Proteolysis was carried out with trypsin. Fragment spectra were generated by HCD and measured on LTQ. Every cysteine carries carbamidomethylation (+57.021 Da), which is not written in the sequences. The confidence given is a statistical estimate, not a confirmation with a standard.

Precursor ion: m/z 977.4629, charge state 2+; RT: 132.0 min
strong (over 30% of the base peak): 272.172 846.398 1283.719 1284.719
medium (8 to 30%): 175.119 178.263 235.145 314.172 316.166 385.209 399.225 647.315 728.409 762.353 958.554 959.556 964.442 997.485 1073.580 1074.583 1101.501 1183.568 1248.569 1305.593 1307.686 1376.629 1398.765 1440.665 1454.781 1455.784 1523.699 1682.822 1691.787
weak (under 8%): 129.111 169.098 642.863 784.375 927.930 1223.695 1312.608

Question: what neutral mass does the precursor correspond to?
That works out to 1952.911 Da: (m/z − 1.00728) × 2.

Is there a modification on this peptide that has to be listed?
Negative.

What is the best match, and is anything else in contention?
VYPAFAGFHGMEETIER (almost certain)

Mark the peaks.
- 846.398: y15^2
- 1305.593: y11
- 1101.501: y9
- 964.442: y8
- 1376.629: y12
- 175.119: y1
- 1691.787: y15
- 762.353: y13^2
- 235.145: a2
- 1523.699: y13
- 1248.569: y10
- 316.166: internal-PAF
- 927.930: y16^2
Probably mixed in: LTSLVQEWAAAHPYDPR/2 at m/z 977.49, with y2 272.172, y5 647.315, y6 784.375, y9 997.485, y10 1183.568, b12 1307.686, y11 1312.608, y12 1440.665, b15 1682.822